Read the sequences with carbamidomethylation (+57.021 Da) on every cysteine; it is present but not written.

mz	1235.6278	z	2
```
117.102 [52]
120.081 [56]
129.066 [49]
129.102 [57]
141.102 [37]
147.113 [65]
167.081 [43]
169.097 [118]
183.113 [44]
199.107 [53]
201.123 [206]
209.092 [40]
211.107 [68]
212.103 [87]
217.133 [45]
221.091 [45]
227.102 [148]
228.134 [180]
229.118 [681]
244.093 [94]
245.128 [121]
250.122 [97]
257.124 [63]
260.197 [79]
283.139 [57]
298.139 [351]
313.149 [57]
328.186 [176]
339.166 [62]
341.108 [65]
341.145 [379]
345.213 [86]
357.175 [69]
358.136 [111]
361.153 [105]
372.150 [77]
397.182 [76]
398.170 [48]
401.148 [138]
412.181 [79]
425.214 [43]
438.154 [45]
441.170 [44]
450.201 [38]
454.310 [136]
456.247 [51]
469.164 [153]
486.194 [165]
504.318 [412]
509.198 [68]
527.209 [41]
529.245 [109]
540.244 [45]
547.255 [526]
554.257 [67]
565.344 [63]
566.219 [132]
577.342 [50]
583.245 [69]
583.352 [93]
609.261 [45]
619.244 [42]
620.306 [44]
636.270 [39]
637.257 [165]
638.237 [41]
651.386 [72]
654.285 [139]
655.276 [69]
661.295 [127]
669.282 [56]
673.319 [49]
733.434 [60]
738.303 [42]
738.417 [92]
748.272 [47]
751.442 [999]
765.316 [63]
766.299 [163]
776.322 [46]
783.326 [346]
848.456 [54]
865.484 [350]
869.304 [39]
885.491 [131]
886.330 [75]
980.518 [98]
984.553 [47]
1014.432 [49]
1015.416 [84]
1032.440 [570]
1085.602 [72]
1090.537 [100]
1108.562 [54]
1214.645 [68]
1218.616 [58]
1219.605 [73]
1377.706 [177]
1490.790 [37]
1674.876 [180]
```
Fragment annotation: 147.113 (y1+) | 260.197 (y2+) | 504.318 (y4+) | 651.386 (y5+) | 738.417 (y6+) | 885.491 (y7+) | 984.553 (y8+) | 1085.602 (y9+) | 1214.645 (y10+) | 1377.706 (y11+) | 1490.790 (y12+) | 1674.876 (y14+) | 229.118 (b2+) | 328.186 (b3+) | 456.247 (b4+) | 129.102 (y1-H2O+) | 211.107 (b2-H2O+) | 201.123 (a2+) | 339.166 (internal EVQ-H2O) | 341.145 (internal PEN) | 357.175 (internal EVQ) | 120.081 (immonium F)
Match: VEVQPENPSIYETVFSFPFIK (confidence 99%)
Mass error: -2.3 ppm
Explained intensity: 27%
Bond coverage: 15 of 20
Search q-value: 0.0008
From protein: Transmembrane protein 186 (LOC118264158, A0A9R0EGF8)
Protein positions: 26-46
Neutral mass: 2469.241 Da
Order not shown by the fragments: V1-E2, P5-N7, P8-S9, P18-F19

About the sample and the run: Organisms in this study: Spodoptera frugiperda and Trichoplusia ni. Conditions of this sample: strain: Sf21; material: cells; extract: tryptic peptides, high pH reversed-phase prefractionated; method: MaxQuant Andromeda peak list, HCD FTMS. The protein sample was treated with trypsin for digestion. Note that fragments of known charge are reported as if singly charged.